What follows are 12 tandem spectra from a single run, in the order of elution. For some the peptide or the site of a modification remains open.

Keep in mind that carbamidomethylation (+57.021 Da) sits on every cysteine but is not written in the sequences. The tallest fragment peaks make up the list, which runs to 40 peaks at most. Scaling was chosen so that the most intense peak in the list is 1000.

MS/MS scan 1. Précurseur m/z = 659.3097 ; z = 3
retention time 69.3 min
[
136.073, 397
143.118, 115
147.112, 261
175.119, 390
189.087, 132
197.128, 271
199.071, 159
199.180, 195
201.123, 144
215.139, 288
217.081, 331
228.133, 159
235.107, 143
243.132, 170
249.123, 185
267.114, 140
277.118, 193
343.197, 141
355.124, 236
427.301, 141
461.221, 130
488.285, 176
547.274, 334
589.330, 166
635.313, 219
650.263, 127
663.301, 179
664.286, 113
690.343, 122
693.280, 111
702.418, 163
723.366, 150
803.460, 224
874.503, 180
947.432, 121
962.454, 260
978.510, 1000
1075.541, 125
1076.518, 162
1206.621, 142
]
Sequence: QLACAHINSEEGQDYLK (tentative)
Identified fragments: immonium Y = 136.073; y1 = 147.112; b6-18 = 663.301; b6-17 = 664.286; y6 = 723.366

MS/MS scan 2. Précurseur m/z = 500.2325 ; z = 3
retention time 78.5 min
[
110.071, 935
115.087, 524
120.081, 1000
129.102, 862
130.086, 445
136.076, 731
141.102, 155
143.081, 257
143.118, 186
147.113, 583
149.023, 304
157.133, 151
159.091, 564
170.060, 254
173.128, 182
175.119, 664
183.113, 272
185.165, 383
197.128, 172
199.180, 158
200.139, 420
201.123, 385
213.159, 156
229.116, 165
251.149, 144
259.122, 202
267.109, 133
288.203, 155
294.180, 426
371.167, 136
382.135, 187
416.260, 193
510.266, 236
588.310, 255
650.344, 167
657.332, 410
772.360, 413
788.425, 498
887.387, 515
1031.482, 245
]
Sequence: MHEEFVWLHDR (tentative)
Identified fragments: immonium H = 110.071; immonium F = 120.081; immonium W = 159.091; y1 = 175.119

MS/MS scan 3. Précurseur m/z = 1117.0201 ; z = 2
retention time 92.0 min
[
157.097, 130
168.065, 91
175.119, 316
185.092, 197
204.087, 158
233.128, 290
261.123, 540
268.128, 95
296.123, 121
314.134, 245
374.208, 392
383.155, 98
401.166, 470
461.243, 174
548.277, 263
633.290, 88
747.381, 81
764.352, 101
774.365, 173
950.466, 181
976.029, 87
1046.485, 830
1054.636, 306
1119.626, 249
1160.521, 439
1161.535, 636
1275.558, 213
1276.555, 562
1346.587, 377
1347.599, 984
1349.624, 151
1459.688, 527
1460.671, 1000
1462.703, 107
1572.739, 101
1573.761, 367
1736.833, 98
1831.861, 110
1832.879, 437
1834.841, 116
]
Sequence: SPTDPYILADNPANSESGTQR (firm)
Mods: none
Molecular formula: C93H145N27O37
Calculated mass: 2232.0295 Da
Protein's organism: Schistosoma mansoni
Identified fragments: a2 = 157.097; y1 = 175.119; b2 = 185.092; int PY-28 = 233.128; int PY = 261.123; b3-18 = 268.128; int PTD-18 = 296.123; int PTD = 314.134; int PYI = 374.208; b4-18 = 383.155; b4 = 401.166; y4 = 461.243; y5 = 548.277; y7 = 764.352; b7 = 774.365; y10 = 1046.485; y11 = 1160.521; y12 = 1275.558; y13 = 1346.587; y14 = 1459.688; y15 = 1572.739; y17 = 1832.879

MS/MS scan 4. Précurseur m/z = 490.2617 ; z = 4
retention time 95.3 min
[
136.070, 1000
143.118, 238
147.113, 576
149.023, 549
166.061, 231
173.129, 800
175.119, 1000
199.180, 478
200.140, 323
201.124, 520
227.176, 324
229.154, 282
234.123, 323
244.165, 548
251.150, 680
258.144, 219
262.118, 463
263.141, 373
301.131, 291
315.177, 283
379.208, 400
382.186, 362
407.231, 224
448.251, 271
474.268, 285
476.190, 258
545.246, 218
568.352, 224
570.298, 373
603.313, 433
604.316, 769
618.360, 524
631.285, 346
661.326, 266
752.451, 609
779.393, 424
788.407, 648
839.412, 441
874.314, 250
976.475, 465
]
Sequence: VKGEVLDLQHGQQFFGR (good)
Mods: none
Molecular formula: C88H136N26O25
Calculated mass: 1957.0170 Da
Identified fragments: y1 = 175.119; y3 = 379.208; y7 = 839.412; y8 = 976.475

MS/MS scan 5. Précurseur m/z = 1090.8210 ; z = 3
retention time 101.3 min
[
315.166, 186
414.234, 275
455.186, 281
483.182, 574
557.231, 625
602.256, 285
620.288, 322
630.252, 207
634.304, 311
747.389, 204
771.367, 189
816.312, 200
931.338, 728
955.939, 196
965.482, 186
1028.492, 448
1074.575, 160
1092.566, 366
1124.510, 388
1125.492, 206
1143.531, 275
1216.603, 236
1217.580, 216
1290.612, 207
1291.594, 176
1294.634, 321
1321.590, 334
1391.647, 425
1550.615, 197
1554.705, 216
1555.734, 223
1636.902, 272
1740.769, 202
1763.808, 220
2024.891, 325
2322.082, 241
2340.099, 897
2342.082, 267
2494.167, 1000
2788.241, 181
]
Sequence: DTEHFADDPNRHDIEFDHNAFLGEETAK (good)
Mods: none
Molecular formula: C141H200N40O51
Calculated mass: 3269.4286 Da
Protein's organism: Schistosoma mansoni
Identified fragments: a4 = 455.186; b4 = 483.182; a5 = 602.256; int PNRHD = 620.288; b5 = 630.252; y6 = 634.304; y7 = 747.389; b7 = 816.312; b8 = 931.338; y9 = 965.482; y11 = 1216.603; b13 = 1550.615; y20-18 = 2322.082; y20 = 2340.099; y24 = 2788.241

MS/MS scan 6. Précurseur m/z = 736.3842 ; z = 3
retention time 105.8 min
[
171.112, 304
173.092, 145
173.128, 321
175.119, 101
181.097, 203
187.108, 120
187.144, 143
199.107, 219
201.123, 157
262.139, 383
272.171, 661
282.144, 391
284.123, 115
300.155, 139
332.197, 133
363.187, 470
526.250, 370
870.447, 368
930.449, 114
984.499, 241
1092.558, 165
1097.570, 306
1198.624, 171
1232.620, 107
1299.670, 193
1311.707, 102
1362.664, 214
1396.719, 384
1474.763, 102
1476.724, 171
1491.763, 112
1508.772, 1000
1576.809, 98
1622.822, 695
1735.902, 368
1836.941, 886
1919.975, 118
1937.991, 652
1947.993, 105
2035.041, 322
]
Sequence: ATPTTINPYRPELNIYTDK (firm)
Mods: none
Molecular formula: C99H155N25O32
Calculated mass: 2206.1270 Da
Protein's organism: Schistosoma mansoni
Identified fragments: int TP-28 = 171.112; b2 = 173.092; int TP-18 = 181.097; int TP = 199.107; y2 = 262.139; int TPT-18 = 282.144; int TPT = 300.155; y3 = 363.187; y4 = 526.250; y9 = 1092.558; b10-18 = 1097.570; y12-17 = 1491.763; y12 = 1508.772; y13 = 1622.822; y14 = 1735.902; y15 = 1836.941; y16-18 = 1919.975; y16 = 1937.991; y17 = 2035.041

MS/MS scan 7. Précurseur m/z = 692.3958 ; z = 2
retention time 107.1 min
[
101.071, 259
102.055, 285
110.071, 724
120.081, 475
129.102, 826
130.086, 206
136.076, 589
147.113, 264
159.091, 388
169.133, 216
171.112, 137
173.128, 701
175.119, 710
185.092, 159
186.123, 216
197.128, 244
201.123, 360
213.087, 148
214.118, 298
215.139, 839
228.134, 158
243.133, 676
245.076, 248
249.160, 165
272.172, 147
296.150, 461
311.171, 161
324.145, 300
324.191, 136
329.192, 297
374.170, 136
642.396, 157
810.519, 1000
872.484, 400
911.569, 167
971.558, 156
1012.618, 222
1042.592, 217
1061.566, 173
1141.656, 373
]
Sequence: LEETTPVNIVLR (good)
Mods: none
Molecular formula: C61H106N16O20
Calculated mass: 1382.7769 Da
Protein's organism: Schistosoma mansoni
Identified fragments: immonium E = 102.055; y1 = 175.119; a2 = 215.139; b2 = 243.133; int PVN = 311.171; y7 = 810.519; y8 = 911.569; y9 = 1012.618; y10 = 1141.656

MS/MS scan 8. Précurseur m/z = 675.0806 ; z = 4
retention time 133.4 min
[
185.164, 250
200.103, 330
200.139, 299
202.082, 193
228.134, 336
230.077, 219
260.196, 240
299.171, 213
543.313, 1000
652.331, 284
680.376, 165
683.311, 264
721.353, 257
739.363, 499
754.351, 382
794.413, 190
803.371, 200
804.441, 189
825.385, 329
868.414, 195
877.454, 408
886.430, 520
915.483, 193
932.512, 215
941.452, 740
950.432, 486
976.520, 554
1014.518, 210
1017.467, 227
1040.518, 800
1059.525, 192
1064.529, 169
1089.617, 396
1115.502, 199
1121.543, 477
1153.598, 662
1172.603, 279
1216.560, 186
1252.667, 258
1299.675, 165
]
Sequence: NDPPKEAESFMAQVIVM(+15.99)NHPGEIK (good)
Mods: oxidation on M17
Molecular formula: C117H185N31O38S2
Calculated mass: 2696.2938 Da
Protein's organism: Schistosoma mansoni
Identified fragments: a2 = 202.082; b2 = 230.077; y2 = 260.196; int AQV = 299.171; y5 = 543.313; int PPKEAE = 652.331; y6 = 680.376; y7 = 794.413; y8-64 = 877.454; y8 = 941.452; b9-18 = 950.432; y9-64 = 976.520; y9 = 1040.518; b10 = 1115.502; y10 = 1153.598; y11 = 1252.667

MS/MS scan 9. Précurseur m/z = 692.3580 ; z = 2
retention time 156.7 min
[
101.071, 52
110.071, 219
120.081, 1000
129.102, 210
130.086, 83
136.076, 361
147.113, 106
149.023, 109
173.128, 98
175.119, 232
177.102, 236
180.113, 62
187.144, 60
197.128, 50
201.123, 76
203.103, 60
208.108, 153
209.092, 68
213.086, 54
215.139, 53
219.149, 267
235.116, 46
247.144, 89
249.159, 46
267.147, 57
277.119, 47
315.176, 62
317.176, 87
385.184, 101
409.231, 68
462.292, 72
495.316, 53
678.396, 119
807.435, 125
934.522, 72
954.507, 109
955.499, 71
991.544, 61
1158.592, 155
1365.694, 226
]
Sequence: QPGFFEYLLNR (firm)
Mods: none
Molecular formula: C66H94N16O17
Calculated mass: 1382.6983 Da
Identified fragments: a1 = 101.071; immonium F = 120.081; immonium Y = 136.076; y1 = 175.119; b2-18 = 208.108; b2-17 = 209.092; int FE = 277.119; y5 = 678.396; y6 = 807.435; y7 = 954.507; y9 = 1158.592

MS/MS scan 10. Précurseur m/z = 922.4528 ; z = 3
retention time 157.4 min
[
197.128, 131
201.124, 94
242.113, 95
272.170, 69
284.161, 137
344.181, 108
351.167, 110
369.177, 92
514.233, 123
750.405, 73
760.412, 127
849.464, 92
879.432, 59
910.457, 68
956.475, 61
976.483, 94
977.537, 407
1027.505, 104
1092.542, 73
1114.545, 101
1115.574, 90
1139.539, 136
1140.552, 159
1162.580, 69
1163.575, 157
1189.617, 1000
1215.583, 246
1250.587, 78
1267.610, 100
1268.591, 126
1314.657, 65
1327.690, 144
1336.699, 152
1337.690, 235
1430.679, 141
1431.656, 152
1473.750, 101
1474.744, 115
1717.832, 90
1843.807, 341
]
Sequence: ALEDSATVYVNEHFPDGAVEVYALR (good)
Mods: none
Molecular formula: C124H185N31O41
Calculated mass: 2764.3344 Da
Protein's organism: Schistosoma mansoni
Identified fragments: y6 = 750.405; y9 = 977.537; b11 = 1163.575; y11 = 1189.617; y12 = 1336.699; y13 = 1473.750; y13+i = 1474.744

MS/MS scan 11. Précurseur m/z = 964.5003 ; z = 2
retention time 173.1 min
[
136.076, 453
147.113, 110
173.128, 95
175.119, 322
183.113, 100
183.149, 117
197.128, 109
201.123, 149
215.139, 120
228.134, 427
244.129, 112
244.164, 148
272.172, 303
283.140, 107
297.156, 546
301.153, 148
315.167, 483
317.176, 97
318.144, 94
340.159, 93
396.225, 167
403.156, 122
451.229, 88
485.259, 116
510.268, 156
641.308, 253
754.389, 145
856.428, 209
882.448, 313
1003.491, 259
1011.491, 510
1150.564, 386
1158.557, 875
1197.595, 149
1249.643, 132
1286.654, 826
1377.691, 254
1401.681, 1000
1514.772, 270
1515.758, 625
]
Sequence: INSVIDKFEQIMTAYR (firm)
Mods: none
Molecular formula: C86H138N22O26S
Calculated mass: 1926.9873 Da
Protein's organism: Schistosoma mansoni
Identified fragments: immonium Y = 136.076; y1 = 175.119; b2 = 228.134; int DK = 244.129; int NSV-18 = 283.140; b3-18 = 297.156; int NSV = 301.153; b3 = 315.167; b4-18 = 396.225; y4 = 510.268; y5 = 641.308; y6 = 754.389; y7 = 882.448; y8 = 1011.491; y9 = 1158.557; y10 = 1286.654; y11 = 1401.681; y12 = 1514.772

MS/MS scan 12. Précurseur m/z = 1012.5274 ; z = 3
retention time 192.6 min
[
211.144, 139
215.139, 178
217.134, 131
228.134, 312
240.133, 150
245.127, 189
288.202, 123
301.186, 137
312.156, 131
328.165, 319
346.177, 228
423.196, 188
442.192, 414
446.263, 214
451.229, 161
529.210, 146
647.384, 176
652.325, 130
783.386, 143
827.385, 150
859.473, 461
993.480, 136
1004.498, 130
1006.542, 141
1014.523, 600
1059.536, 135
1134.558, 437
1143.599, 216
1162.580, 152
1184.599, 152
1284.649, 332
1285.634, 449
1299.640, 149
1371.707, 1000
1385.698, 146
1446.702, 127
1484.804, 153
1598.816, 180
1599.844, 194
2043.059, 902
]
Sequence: INNPTQDPLPFTVNLPMHFSNLVGEIK (good)
Mods: none
Molecular formula: C138H215N35O40S
Calculated mass: 3034.5586 Da
Identified fragments: b2 = 228.134; y4 = 446.263; int PTQDPL = 652.325; y8 = 859.473; b9 = 993.480; y9 = 1006.542; y10 = 1143.599; y21^2 = 1184.599; y12 = 1371.707; y13 = 1484.804; y14 = 1598.816; y18 = 2043.059

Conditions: The sample originates from Schistosoma mansoni. The sample: material: male posterior third (back end); time: adult, 45 days after mouse infection; sex: male. Digestion of the proteins employed trypsin.